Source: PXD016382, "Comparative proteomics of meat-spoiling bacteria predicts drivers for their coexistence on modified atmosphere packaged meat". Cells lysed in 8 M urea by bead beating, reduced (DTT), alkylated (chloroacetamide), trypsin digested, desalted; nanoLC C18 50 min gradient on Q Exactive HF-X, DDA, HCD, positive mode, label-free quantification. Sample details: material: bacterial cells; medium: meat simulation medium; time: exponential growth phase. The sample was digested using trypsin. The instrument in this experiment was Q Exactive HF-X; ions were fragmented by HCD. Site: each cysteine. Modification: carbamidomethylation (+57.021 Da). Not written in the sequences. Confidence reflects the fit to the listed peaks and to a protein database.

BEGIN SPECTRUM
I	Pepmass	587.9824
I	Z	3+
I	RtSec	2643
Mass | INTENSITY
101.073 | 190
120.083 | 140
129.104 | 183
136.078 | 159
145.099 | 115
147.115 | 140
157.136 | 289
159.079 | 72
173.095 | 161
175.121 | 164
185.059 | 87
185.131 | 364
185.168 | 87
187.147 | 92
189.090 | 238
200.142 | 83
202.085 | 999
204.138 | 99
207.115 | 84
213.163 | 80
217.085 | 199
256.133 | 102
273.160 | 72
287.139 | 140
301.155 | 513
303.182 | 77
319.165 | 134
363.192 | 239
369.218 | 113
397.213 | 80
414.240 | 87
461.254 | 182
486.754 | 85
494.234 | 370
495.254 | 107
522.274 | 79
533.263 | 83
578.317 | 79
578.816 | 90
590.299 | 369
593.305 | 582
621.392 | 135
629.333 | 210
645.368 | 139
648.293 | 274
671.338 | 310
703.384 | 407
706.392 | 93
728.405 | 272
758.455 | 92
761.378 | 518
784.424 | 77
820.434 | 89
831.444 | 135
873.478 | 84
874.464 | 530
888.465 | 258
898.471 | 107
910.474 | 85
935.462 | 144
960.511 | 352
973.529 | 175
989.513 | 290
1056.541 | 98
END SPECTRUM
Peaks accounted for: y1 at 147.115, y3 at 363.192, y4 at 494.234, y5 at 593.305, y6 at 706.392, y7 at 820.434, y8 at 935.462, b6 at 629.333, b7 at 728.405, b8(2+) at 414.240, b10 at 1056.541, y1-H2O at 129.104, y3-H2O(2+) at 173.095, Q immonium at 101.073
Candidate peptides: {"GSQDKIVVDNIVMSEK": 0.99}
Modified residues: none | Calculated mass: 1760.8978 Da | Explained intensity: 23% | Bond coverage: 9 of 15 | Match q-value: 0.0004 | Protein's organism: Carnobacterium divergens | Measured neutral mass: 1760.925 Da | Order taken from the database: G1-I6, S14-E15